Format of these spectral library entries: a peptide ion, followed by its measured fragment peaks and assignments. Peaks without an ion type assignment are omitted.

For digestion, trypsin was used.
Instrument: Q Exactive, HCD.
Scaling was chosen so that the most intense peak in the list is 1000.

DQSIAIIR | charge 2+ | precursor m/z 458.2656
mz: 84.045 rel_int: 89 label: immonium Q-NH3
mz: 86.097 rel_int: 1000 label: immonium L/I
mz: 88.040 rel_int: 119 label: a1
mz: 101.071 rel_int: 75 label: immonium Q
mz: 175.119 rel_int: 205 label: y1
mz: 216.098 rel_int: 87 label: a2
mz: 226.082 rel_int: 29 label: b2-H2O
mz: 227.066 rel_int: 112 label: b2-NH3
mz: 244.093 rel_int: 240 label: b2
mz: 288.202 rel_int: 98 label: y2
mz: 313.114 rel_int: 118 label: b3-H2O
mz: 331.123 rel_int: 70 label: b3
mz: 401.286 rel_int: 112 label: y3
mz: 472.323 rel_int: 302 label: y4
mz: 585.406 rel_int: 134 label: y5
mz: 672.439 rel_int: 385 label: y6
Confidence: 0.99